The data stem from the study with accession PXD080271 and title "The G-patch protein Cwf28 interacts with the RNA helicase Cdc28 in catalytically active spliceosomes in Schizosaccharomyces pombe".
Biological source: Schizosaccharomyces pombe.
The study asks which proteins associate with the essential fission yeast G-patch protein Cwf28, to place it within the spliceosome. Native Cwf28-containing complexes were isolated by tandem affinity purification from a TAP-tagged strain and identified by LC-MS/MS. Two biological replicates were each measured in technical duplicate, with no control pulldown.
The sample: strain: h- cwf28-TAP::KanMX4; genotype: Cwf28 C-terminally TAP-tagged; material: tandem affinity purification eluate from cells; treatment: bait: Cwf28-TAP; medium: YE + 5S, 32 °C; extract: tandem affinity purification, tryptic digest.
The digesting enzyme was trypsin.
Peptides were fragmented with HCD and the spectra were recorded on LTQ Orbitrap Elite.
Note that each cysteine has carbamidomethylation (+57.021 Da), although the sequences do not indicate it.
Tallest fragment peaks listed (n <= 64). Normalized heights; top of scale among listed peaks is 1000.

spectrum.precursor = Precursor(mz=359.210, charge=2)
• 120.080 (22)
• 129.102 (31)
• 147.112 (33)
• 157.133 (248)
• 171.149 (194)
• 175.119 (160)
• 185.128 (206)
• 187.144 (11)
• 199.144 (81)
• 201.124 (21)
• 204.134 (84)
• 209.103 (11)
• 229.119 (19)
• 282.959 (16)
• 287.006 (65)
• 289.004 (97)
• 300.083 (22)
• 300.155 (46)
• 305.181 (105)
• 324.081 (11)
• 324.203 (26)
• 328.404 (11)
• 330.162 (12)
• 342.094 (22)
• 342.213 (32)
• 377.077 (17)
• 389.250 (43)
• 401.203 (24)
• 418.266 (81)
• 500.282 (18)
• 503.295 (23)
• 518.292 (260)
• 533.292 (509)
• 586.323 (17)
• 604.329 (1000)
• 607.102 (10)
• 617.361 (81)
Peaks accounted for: 129.102 -> y1-18, 147.112 -> y1, 157.133 -> a2, 185.128 -> b2, 201.124 -> y4-17^2+, 204.134 -> y2, 229.119 -> int. DL, 300.155 -> b3, 305.181 -> y3, 401.203 -> int. ADLT, 418.266 -> y4, 533.292 -> y5, 586.323 -> y6-18, 604.329 -> y6
Possible peptides:
  IADLTGK (secure)
PTMs: none | Chemical formula: C31H56N8O11 | Source protein: GYF domain-containing protein mpd2 (mpd2, O36025) | Neutral mass: 716.405 Da | Order not fixed by the main ion series: none